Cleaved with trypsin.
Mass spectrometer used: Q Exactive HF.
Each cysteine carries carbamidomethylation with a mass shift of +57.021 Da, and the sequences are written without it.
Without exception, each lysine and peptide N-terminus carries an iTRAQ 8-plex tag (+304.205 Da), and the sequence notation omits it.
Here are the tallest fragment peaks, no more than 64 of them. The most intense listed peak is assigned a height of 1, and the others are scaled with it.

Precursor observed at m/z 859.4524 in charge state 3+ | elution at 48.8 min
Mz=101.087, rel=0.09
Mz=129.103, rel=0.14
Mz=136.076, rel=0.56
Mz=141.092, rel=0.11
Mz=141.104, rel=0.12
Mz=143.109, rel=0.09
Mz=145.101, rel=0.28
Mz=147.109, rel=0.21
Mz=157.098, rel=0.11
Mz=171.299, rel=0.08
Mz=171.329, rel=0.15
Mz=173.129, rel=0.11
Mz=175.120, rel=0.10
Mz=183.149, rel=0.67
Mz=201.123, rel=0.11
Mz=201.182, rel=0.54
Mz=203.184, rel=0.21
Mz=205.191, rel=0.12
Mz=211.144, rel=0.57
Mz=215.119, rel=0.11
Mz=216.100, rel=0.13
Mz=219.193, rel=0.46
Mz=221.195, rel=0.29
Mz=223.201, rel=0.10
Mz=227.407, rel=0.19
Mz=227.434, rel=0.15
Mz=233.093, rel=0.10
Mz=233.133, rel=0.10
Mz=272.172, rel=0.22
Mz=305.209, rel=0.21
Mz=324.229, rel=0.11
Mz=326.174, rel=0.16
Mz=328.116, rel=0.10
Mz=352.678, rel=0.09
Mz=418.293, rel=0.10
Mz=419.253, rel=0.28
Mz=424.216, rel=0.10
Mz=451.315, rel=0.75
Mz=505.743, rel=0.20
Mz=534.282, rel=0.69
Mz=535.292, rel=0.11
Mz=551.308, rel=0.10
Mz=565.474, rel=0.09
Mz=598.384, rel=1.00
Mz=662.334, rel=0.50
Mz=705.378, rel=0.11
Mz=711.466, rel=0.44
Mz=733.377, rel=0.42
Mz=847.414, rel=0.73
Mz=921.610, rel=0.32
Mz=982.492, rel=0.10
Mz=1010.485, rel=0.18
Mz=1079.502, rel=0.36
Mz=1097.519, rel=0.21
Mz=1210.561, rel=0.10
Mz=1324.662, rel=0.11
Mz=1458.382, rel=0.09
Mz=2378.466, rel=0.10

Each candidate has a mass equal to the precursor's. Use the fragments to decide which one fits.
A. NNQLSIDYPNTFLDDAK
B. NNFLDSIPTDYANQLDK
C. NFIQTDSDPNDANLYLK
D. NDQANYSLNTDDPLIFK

Which one? D, NDQANYSLNTDDPLIFK. In terms of matched b and y ions, the counts are 2 for A, 2 for B, 2 for C and 12 for D.

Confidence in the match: confident, 99%
Matched peaks:
ion	m/z
immonium Y	136.076
SL-28 internal	173.129
PL-28 internal	183.149
SL internal	201.123
PL internal	211.144
whole tag	305.209
PLI internal	324.229
b1	419.253
y1	451.315
b2	534.282
y2	598.384
b3	662.334
a4	705.378
y3	711.466
b4	733.377
b5	847.414
y5	921.610
a6	982.492
b6	1010.485
b7-18	1079.502
b7	1097.519
b9	1324.662